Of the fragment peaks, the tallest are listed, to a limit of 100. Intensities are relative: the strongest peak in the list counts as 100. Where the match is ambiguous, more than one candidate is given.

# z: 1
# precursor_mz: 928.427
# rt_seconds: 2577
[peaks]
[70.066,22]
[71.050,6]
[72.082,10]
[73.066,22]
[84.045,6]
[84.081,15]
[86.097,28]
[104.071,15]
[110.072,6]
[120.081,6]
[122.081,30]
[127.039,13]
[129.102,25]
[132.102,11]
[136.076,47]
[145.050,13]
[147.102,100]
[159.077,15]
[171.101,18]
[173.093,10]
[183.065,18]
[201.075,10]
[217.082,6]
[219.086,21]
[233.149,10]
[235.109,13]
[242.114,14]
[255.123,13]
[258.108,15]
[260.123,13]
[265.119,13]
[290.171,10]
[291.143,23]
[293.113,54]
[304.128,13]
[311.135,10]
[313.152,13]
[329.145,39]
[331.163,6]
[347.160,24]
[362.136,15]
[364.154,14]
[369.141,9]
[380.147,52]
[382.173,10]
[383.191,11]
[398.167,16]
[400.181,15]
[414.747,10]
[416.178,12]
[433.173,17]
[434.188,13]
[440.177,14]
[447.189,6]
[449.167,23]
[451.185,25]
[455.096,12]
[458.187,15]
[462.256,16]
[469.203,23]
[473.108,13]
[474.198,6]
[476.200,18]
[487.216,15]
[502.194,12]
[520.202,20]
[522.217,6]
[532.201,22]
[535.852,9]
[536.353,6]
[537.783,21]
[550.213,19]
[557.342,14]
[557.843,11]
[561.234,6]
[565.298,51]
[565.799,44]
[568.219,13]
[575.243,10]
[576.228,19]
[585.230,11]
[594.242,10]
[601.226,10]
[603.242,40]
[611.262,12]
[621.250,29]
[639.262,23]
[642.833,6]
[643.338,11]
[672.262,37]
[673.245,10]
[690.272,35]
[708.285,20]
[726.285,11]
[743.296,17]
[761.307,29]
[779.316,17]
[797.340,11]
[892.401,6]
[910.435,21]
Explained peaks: immonium E-H2O (84.045) | immonium L/I (86.097) | y1 (132.102) | immonium Y (136.076) | int(STA-H2O) (242.114) | int(STA) (260.123) | a2 (265.119) | y3 (290.171) | b2 (293.113) | int(TASA) (331.163) | b3 (380.147) | b4-H2O (449.167) | y5 (462.256) | b5-H2O (550.213) | b5 (568.219) | b6-H2O (621.250) | b6 (639.262) | b7-H2O (708.285) | b8-H2O (779.316)
Best candidate: YESSTASAL
Estimated probability: 99%
Lower-ranked matches: none close
Elemental formula: C39H61N9O17 | Explained intensity: 23% | Backbone bonds with an ion: 6 of 8 | Observed mass: 927.420 Da | Residues the ladder does not order: Y1-E2, S7-A8

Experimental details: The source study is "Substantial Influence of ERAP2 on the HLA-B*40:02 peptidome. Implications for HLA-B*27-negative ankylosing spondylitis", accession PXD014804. Species sampled: Homo sapiens. Conditions of this sample: strain: HMy2.C1R transfected with HLA-B*40:02; material: B lymphoblastoid cells; extract: HLA class I-bound peptides (W6/32 immunoaffinity, acid elution). Digestion enzyme: none used. Fragmentation by HCD; spectra measured on Q Exactive.